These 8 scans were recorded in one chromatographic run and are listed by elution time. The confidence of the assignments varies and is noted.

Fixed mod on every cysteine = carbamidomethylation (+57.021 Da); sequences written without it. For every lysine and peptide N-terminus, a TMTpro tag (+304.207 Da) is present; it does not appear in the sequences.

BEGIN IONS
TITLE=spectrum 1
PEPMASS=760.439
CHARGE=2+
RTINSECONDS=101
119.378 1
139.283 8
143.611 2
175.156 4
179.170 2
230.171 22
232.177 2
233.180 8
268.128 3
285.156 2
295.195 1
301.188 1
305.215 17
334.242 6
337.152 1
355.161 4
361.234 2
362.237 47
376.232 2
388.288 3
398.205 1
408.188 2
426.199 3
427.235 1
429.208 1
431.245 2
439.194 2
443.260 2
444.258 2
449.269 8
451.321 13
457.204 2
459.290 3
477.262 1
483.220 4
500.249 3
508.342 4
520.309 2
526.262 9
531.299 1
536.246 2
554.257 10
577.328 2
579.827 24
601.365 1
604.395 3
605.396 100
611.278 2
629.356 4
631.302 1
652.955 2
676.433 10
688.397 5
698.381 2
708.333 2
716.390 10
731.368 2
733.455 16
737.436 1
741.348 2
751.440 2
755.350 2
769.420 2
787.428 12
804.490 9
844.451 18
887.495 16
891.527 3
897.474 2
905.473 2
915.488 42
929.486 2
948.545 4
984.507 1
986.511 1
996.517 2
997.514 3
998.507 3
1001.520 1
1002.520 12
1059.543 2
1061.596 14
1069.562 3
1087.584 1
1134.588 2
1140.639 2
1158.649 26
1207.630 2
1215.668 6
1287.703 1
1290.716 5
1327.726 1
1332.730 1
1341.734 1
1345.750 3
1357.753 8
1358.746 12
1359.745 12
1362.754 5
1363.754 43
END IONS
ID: GPP[Oxidation]GSAGAPGK (confidence 90%)
PTMs: oxidation on P3
Elemental formula: C54[13C]14H112N14[15N]4O20
Share of listed intensity explained: 62%
Backbone bonds with an ion: 10 of 10
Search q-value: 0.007
Fragment annotation: 268.128 (int(PP[Oxidation]G)) | 305.215 (whole tag) | 334.242 (a1) | 355.161 (int(PP[Oxidation]GS)) | 362.237 (b1) | 426.199 (int(PP[Oxidation]GSA)) | 451.321 (y1) | 457.204 (int(P[Oxidation]GSAGA)) | 459.290 (b2) | 483.220 (int(PP[Oxidation]GSAG)) | 508.342 (y2) | 531.299 (y9++) | 579.827 (y10++) | 601.365 (a4) | 605.396 (y3) | 629.356 (b4) | 676.433 (y4) | 688.397 (a5) | 698.381 (b5-H2O) | 716.390 (b5) | 733.455 (y5) | 751.440 (precursor-H2O++) | 769.420 (b6-H2O) | 787.428 (b6) | 804.490 (y6) | 844.451 (b7) | 887.495 (a8) | 891.527 (y7) | 897.474 (b8-H2O) | 915.488 (b8) | 948.545 (y8) | 1061.596 (y9) | 1069.562 (b10) | 1140.639 (y10-H2O) | 1158.649 (y10)

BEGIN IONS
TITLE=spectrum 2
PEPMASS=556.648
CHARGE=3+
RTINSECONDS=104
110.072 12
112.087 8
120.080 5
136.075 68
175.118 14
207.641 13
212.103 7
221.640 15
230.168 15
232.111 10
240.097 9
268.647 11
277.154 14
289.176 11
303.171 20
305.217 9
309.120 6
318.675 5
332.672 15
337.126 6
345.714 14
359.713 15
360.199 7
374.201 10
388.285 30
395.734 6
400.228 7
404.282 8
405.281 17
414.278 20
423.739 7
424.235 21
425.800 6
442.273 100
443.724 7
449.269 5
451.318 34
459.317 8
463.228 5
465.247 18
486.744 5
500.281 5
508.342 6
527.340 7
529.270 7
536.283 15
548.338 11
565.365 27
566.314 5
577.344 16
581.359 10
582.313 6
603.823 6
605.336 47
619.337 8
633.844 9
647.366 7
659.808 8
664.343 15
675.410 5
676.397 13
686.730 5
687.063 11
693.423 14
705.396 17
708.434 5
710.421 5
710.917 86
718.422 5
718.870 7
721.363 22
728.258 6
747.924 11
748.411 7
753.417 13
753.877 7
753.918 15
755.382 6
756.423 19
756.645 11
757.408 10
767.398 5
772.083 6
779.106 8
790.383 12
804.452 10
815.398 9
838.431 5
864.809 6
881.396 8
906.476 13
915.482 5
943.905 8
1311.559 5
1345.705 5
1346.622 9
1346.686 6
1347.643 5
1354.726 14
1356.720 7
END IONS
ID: HYLEQQNK (confidence 99%)
PTMs: only the fixed ones
Elemental formula: C62[13C]14H120N16[15N]4O21
Share of listed intensity explained: 35%
Backbone bonds with an ion: 7 of 7
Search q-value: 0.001
Fragment annotation: 110.072 (imm. H) | 136.075 (imm. Y) | 221.640 (b1++) | 303.171 (b2++) | 359.713 (b3++) | 414.278 (a1) | 424.235 (b4++) | 442.273 (b1) | 451.318 (y1) | 548.338 (y2-NH3) | 565.365 (y2) | 577.344 (a2) | 605.336 (b2) | 675.410 (y3-H2O) | 676.397 (y3-NH3) | 693.423 (y3) | 718.422 (b3) | 804.452 (y4-NH3)

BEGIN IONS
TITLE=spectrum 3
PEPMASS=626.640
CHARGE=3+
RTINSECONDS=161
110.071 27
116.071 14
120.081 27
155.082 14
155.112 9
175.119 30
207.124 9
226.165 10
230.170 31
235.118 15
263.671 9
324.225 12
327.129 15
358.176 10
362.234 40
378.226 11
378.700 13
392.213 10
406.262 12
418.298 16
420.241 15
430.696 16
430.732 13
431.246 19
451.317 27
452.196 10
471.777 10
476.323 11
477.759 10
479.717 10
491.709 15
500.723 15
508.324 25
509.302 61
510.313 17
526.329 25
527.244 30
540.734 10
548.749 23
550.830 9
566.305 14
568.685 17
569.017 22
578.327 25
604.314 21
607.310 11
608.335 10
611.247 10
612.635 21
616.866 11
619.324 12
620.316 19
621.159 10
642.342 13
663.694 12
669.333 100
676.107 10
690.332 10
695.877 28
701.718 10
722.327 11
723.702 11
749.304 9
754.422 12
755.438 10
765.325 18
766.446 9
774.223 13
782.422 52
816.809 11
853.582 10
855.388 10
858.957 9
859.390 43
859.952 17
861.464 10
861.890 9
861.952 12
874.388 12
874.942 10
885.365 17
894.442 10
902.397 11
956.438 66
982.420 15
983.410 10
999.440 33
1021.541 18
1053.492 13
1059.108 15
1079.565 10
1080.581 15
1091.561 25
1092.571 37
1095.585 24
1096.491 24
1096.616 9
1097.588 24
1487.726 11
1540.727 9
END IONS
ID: GFCLPPHCSR[Deamidated]GER (confidence 85%); or something else (confidence 15%)
PTMs: citrullination on R10
Elemental formula: C73[13C]7H125N23[15N]2O23S2
Share of listed intensity explained: 28%
Backbone bonds with an ion: 7 of 12
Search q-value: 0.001
Fragment annotation: 110.071 (imm. H) | 120.081 (imm. F) | 175.119 (y1) | 362.234 (b1) | 491.709 (y8-NH3++) | 509.302 (b2) | 548.749 (y9++) | 669.333 (b3) | 754.422 (a4) | 765.325 (y6) | 782.422 (b4) | 861.464 (b5-H2O) | 885.365 (y7-NH3) | 982.420 (y8-NH3) | 999.440 (y8) | 1096.491 (y9)

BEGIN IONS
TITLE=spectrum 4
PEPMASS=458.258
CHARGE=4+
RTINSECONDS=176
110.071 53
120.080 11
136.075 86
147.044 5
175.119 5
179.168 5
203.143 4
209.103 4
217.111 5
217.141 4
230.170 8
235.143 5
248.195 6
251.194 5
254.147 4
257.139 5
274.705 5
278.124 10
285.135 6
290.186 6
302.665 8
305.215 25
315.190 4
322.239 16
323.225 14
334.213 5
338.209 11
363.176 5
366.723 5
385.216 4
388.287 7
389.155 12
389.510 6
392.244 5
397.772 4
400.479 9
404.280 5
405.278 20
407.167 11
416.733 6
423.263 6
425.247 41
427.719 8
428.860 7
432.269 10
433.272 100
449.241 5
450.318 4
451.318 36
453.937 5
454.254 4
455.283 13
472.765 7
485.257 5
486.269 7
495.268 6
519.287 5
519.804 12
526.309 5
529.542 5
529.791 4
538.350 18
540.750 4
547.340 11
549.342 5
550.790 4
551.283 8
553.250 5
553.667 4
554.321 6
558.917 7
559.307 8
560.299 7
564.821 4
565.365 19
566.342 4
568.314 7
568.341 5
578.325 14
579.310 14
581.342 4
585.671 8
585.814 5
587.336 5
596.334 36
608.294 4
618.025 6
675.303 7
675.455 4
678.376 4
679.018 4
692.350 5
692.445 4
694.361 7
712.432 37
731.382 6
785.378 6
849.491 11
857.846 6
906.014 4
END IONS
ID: QYVERHFN[Deamidated]K (confidence 65%); or QYVERHFNK via the M+1 peak (confidence 25%)
Deamidation and a 13C precursor both add about 1 Da.
Fragment annotation, taking the likeliest candidate: 110.071 (imm. H) | 120.080 (imm. F) | 136.075 (imm. Y) | 305.215 (whole tag) | 385.216 (int(VER)) | 405.278 (a1) | 433.272 (b1) | 451.318 (y1) | 550.790 (b6-NH3++) | 559.307 (b6++) | 566.342 (y2) | 568.314 (y6++) | 568.341 (a2) | 578.325 (b2-H2O) | 579.310 (b2-NH3) | 596.334 (b2) | 678.376 (b3-NH3)

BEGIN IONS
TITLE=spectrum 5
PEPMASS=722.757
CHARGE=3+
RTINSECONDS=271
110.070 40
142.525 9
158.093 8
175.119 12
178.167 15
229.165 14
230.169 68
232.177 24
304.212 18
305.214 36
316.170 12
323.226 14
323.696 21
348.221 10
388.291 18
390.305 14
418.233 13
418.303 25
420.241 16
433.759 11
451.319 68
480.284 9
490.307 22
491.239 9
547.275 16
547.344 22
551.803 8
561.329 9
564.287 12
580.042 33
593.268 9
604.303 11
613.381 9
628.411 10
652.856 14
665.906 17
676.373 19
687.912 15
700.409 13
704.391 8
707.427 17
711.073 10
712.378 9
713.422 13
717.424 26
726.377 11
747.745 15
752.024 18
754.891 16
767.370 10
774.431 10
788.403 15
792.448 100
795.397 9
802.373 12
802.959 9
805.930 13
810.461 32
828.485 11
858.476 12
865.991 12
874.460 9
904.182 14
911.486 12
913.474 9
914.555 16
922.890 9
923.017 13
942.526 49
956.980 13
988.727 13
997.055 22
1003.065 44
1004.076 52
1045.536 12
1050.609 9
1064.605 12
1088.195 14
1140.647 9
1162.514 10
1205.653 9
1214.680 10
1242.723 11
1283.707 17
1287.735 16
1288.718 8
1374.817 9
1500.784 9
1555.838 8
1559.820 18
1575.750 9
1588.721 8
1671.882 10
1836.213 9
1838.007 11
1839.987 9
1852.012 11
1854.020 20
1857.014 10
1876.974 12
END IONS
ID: IEQD[Dehydrated]GIKPEDK (confidence 85%); or something else (confidence 15%)
PTMs: dehydration on D4
Elemental formula: C78[13C]21H163N17[15N]6O29
Share of listed intensity explained: 24%
Backbone bonds with an ion: 5 of 10
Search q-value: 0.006
Fragment annotation: 305.214 (whole tag) | 390.305 (a1) | 418.303 (b1) | 451.319 (y1) | 547.344 (b2) | 687.912 (b7++) | 774.431 (y4-H2O) | 792.448 (y4) | 810.461 (y9++) | 858.476 (b10++) | 865.991 (y10-H2O++) | 942.526 (b6) | 1374.817 (b7)

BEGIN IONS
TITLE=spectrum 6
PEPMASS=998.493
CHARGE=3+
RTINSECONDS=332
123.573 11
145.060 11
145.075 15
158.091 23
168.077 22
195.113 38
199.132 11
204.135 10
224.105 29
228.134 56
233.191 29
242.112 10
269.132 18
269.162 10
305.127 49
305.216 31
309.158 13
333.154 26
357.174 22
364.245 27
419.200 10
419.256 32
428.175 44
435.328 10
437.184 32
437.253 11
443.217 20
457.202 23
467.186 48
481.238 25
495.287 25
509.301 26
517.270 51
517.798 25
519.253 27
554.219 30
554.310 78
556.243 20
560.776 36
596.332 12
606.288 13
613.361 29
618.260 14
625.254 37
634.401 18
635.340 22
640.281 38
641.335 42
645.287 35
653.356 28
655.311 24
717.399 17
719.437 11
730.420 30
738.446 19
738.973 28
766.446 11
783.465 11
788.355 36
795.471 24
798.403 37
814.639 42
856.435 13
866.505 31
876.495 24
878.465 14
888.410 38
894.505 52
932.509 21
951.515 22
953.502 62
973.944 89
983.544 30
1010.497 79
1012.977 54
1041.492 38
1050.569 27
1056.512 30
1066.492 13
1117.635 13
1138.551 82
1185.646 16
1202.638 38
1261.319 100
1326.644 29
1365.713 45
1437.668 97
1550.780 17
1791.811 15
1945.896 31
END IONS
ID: GFSGLQGPPGPP[Oxidation]GSP[Oxidation]GEQGPSGASGPAGPR (confidence 30%); or something else (confidence 70%)
Fragment annotation: 158.091 (y1-NH3) | 242.112 (int(GPS)) | 305.216 (whole tag) | 428.175 (int(P[Oxidation]GEQ)) | 457.202 (int(PSGASG)) | 509.301 (b2) | 519.253 (int(PPGPP[Oxidation]G)) | 554.310 (y6) | 560.776 (y13-H2O++) | 596.332 (b3) | 635.340 (b4-H2O) | 641.335 (y7) | 653.356 (b4) | 738.446 (a5) | 766.446 (b5) | 856.435 (y10) | 866.505 (a6) | 876.495 (b6-H2O) | 894.505 (b6) | 951.515 (b7) | 1010.497 (y12) | 1012.977 (y23-H2O++) | 1041.492 (y24-H2O++) | 1138.551 (y13) | 1185.646 (b10-NH3) | 1202.638 (b10) | 1437.668 (y16) | 1791.811 (y20) | 1945.896 (y22)

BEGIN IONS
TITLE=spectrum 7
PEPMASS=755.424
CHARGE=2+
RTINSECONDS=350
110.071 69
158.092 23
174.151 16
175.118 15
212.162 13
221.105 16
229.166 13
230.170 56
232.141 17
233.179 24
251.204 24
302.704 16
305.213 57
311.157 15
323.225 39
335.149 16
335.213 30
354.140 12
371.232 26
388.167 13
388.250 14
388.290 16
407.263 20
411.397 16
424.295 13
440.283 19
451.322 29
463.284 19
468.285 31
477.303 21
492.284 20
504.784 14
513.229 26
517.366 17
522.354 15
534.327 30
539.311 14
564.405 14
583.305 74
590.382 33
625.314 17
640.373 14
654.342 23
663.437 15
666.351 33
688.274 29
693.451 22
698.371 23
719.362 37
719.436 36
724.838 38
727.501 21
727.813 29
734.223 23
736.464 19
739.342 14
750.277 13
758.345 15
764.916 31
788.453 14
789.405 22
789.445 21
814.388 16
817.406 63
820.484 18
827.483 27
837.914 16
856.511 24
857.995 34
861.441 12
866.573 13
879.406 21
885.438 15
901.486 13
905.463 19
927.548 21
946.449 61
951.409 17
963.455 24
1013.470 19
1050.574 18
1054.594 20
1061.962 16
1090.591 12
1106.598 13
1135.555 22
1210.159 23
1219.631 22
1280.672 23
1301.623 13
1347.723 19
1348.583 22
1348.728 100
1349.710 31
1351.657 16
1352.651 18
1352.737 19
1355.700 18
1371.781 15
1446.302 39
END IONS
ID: YDAYELK (confidence 99%)
PTMs: only the fixed ones
Elemental formula: C58[13C]14H110N10[15N]4O20
Share of listed intensity explained: 17%
Backbone bonds with an ion: 5 of 6
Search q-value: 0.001
Fragment annotation: 305.213 (whole tag) | 440.283 (a1) | 451.322 (y1) | 564.405 (y2) | 583.305 (b2) | 654.342 (b3) | 693.451 (y3) | 817.406 (b4) | 856.511 (y4) | 927.548 (y5) | 946.449 (b5)

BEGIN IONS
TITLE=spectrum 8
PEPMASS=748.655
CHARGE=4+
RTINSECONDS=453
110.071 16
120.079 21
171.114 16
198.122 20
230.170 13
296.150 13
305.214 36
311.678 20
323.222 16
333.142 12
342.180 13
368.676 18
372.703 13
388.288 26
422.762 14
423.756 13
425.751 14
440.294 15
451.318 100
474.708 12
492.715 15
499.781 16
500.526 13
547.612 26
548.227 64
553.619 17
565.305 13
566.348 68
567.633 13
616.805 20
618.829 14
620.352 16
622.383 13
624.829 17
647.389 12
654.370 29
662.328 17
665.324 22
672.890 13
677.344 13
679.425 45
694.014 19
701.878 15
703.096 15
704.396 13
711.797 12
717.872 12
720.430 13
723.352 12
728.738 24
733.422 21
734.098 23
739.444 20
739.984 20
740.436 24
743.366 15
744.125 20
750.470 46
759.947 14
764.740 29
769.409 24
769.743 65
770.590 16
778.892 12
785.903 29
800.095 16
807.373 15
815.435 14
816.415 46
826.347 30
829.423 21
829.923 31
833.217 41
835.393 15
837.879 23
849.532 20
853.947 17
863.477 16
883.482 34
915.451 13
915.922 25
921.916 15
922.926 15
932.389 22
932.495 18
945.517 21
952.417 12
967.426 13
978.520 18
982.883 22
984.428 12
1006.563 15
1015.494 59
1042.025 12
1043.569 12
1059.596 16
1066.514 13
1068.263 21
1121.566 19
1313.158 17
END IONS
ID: SCGGCGTEIKN[Deamidated]GQALVALDK (confidence 75%); or SCGGCGTEIKNGQ[Deamidated]ALVALDK (confidence 15%)
Same sequence; the site is what is uncertain.
Fragment annotation, taking the likeliest candidate: 305.214 (whole tag) | 451.318 (y1) | 566.348 (y2) | 679.425 (y3) | 750.470 (y4) | 826.347 (b5) | 829.923 (b10++) | 849.532 (y5) | 984.428 (b7) | 1015.494 (b14++) | 1121.566 (b16++)

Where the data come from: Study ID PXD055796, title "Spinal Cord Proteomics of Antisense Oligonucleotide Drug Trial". Sample organism: Homo sapiens. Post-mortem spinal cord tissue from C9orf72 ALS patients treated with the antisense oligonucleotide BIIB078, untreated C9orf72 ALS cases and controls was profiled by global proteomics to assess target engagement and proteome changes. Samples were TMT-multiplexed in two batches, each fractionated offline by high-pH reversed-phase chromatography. Sample conditions: run type: fraction series; material: spinal cord tissue; extract: high-pH reversed-phase peptide fraction; fraction: 86. The protease here was trypsin. Spectra were acquired by HCD fragmentation; the instrument was Orbitrap Astral.